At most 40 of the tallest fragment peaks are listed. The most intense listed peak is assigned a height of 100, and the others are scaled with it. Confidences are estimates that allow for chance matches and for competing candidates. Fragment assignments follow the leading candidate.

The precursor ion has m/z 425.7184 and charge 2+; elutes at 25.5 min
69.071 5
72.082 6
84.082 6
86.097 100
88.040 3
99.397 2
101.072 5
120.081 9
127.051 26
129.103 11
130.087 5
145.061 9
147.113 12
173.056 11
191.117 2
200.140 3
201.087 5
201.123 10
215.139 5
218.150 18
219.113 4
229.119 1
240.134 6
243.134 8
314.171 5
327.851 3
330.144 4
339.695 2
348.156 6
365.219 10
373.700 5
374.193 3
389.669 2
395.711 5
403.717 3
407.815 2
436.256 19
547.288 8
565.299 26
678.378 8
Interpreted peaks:
* 147.113 = y1
* 218.150 = y2
* 365.219 = y3
* 436.256 = y4
* 565.299 = y5
* 678.378 = y6
* 339.695 = y6(2+)
* 173.056 = b2
* 129.103 = y1-18
* 130.087 = y1-17
* 200.140 = y2-18
* 201.123 = y2-17
* 547.288 = y5-18
* 145.061 = a2
* 191.117 = int(AF-28)
* 201.087 = int(EA)
* 215.139 = int(IE-28)
* 219.113 = int(AF)
* 229.119 = int(DI)
* 243.134 = int(IE)
* 314.171 = int(IEA)
* 330.144 = int(EAF-18)
* 348.156 = int(EAF)
* 84.082 = K-17 immonium
* 86.097 = L/I immonium
* 88.040 = D immonium
* 120.081 = F immonium
Putative peptide: GDIEAFAK
ID confidence: confident
Mods: none; Molecular formula: C38H59N9O13; Mass error: -1.2 ppm; Share of listed intensity explained: 81%; Neutral mass: 849.422 Da; Order not shown by the fragments: G1-D2

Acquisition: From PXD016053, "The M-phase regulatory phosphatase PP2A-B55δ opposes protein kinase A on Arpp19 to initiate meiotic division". The biological source of the sample is Xenopus laevis. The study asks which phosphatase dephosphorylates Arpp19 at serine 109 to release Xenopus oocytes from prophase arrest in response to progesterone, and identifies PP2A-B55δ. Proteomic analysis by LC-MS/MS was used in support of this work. enzyme=trypsin. MS instrument: Q Exactive Plus.